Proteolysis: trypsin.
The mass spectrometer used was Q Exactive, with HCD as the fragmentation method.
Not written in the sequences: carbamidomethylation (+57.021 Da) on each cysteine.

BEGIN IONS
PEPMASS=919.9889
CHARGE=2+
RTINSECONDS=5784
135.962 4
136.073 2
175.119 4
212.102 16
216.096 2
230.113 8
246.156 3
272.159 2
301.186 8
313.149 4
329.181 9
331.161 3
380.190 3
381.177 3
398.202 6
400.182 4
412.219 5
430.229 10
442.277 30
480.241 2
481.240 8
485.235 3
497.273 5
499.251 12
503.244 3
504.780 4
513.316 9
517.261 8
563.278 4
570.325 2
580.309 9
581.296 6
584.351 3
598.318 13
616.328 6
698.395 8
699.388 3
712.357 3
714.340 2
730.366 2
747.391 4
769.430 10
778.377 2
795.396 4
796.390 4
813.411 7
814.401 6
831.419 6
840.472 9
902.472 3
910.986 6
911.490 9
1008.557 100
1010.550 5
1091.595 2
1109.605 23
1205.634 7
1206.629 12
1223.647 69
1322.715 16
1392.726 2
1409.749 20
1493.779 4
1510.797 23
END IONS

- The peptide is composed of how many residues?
  A total of 20 residues.

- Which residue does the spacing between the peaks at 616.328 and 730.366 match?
  The step is 114.038; asparagine (N) has residue mass 114.043 and matches it.

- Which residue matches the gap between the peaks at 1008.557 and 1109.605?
  With a residue mass of 101.048, threonine (T) matches the gap of 101.048.

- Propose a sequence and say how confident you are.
  GTAVTSVNTPAAANAAPVAR
Confidence in the match: confident

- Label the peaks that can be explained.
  [(175.119, "y1"), (246.156, "y2"), (442.277, "y4"), (513.316, "y5"), (584.351, "y6"), (698.395, "y7"), (769.430, "y8"), (840.472, "y9"), (1008.557, "y11"), (504.780, "y11++"), (1109.605, "y12"), (1223.647, "y13"), (1322.715, "y14"), (1409.749, "y15"), (1510.797, "y16"), (230.113, "b3"), (329.181, "b4"), (430.229, "b5"), (517.261, "b6"), (616.328, "b7"), (730.366, "b8"), (831.419, "b9"), (1091.595, "y12-H2O"), (1205.634, "y13-H2O"), (1206.629, "y13-NH3"), (1392.726, "y15-NH3"), (1493.779, "y16-NH3"), (747.391, "y16-NH3++"), (212.102, "b3-H2O"), (412.219, "b5-H2O"), (499.251, "b6-H2O"), (598.318, "b7-H2O"), (712.357, "b8-H2O"), (813.411, "b9-H2O"), (814.401, "b9-NH3"), (301.186, "a4"), (910.986, "precursor-H2O++"), (216.096, "int NT"), (272.159, "int TAV"), (313.149, "int NTP"), (911.490, "precursor-H2O++ isotope")]

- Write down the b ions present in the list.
  b3, b4, b5, b6, b7, b8 and b9.

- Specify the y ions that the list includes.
  y1, y2, y4, y5, y6, y7, y8, y9, y11, y12, y13, y14, y15 and y16.